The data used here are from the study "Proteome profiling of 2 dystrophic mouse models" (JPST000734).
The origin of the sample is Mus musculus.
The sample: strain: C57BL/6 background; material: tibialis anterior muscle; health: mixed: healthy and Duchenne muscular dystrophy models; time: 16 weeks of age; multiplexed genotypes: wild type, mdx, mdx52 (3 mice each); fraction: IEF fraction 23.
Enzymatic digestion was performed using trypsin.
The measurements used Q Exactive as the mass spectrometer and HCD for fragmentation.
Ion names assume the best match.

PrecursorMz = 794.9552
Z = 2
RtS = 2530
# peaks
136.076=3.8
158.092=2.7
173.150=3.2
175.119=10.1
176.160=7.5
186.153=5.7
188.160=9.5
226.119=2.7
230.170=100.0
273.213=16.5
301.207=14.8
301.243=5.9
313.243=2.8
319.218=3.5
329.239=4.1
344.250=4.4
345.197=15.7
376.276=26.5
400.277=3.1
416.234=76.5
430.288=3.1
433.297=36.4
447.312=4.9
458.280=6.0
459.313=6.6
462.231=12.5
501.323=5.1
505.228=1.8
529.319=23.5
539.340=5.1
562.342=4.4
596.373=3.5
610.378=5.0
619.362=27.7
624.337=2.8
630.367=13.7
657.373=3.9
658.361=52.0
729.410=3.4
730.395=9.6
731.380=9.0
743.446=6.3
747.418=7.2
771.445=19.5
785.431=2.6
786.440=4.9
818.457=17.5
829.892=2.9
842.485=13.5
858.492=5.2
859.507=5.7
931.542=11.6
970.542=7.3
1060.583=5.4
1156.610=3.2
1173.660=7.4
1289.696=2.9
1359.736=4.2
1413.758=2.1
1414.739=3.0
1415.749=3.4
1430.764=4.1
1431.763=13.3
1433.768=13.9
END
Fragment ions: y1 (376.276); y2 (433.297); y3 (562.342); y4 (619.362); y5 (747.418); y6 (818.457); y7 (931.542); y8 (1060.583); y9 (1173.660); b1 (301.207); b2 (416.234); b3 (529.319); b4 (658.361); b5 (771.445); b6 (842.485); b7 (970.542); b9 (1156.610); y5-H2O (729.410); y5-NH3 (730.395); a1 (273.213); a3 (501.323); a4 (630.367); a5 (743.446); p-NH3^2 (786.440); cleaved tag (230.170)
Best hit: [+229.1629]-ADLELAQGEGK[+229.1629]
Match probability: 99%
Modified residues: a TMT 6/10/11-plex tag on the N-terminus and a TMT 6/10/11-plex tag on K11 | Formula: C63[13C]8H119N15[15N]2O23 | Precursor error: +5.3 ppm | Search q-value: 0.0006 | Protein: Pericentrin (Pcnt, P48725) | Location: 920-930 | Protein's organism: Mus musculus | Precursor neutral mass: 1587.896 Da